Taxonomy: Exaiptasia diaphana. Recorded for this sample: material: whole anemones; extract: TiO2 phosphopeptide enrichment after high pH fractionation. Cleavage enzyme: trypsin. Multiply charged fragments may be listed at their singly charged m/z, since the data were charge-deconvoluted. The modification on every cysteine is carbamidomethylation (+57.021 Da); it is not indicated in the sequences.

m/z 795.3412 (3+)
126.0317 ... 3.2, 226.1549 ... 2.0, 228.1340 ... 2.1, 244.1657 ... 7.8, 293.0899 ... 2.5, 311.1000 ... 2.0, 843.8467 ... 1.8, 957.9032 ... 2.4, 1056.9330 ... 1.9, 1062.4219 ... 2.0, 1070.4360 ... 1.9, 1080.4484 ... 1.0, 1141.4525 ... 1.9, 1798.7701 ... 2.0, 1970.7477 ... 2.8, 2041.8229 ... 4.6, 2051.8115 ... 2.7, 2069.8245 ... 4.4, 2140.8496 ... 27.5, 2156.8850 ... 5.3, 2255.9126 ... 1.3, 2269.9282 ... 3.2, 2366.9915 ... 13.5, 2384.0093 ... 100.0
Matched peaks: {"y2-H2O": 226.1549, "b2": 228.1340, "y2": 244.1657, "y19-NH3(2+)": 1070.4360, "y16": 1798.7701, "b17": 1970.7477, "a18": 2041.8229, "b18-H2O": 2051.8115, "b18": 2069.8245, "b19": 2140.8496, "y19": 2156.8850, "parent": 2384.0093}
Shortlist:
1. INNEDLNNNNQENMTSSVAPK plus a calcium ion in place of two protons (+37.947 Da), site not determined (confidence 0.40)
2. something unlisted (confidence 0.60)
Neutral mass: 2383.002 Da